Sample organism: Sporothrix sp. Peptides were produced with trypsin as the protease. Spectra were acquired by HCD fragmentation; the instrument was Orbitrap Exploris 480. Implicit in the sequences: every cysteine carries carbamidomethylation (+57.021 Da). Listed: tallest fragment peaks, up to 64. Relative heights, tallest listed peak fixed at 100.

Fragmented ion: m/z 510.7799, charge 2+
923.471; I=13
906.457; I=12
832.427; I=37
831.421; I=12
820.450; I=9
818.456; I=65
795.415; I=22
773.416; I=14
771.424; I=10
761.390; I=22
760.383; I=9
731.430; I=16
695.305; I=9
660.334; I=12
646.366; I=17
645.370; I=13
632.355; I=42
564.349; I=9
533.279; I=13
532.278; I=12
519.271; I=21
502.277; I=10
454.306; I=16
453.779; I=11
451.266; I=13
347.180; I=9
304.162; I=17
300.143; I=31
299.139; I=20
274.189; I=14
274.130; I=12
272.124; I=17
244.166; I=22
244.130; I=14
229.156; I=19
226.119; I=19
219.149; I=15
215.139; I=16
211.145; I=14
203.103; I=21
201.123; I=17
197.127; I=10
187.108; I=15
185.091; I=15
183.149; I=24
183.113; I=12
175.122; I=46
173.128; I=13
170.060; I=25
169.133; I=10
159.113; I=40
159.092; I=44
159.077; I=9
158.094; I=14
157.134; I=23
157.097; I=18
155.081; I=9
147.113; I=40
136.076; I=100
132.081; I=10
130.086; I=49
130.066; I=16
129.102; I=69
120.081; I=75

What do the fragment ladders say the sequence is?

The precursor appears at m/z 510.7799 with charge 2+; its neutral mass is 1019.545 Da.

With water plus a proton (19.018) as the starting point, the y ladder from the C-terminus reads:
y1 175.122: +156.104 = R
y(n) 519.271: +344.149 = a gap (residues unknown)
y(n) 632.355: +113.084 = L/I
y(n) 731.430: +99.075 = V
y(n) 818.456: +87.026 = S
Intact peptide (MH+) less the final y ion: 202.10 = a gap that fits A + M, or T + T (order open)

What the steps support is [gap 202.10]SVL[gap 344.149]R; they leave the rest open. Leu and Ile weigh the same, so both are written L.

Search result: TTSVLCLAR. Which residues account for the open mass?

- TT: calculated 202.095, observed 202.10
- C(+57.02)LA: calculated 344.152, observed 344.149
Its calculated mass is 1019.543 Da, and the precursor gives 1019.545.

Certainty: 99%
Peak labels: 175.122 = y1, 519.271 = y4, 632.355 = y5, 731.430 = y6, 818.456 = y7, 203.103 = b2, 158.094 = y1-NH3, 185.091 = b2-H2O, 272.124 = b3-H2O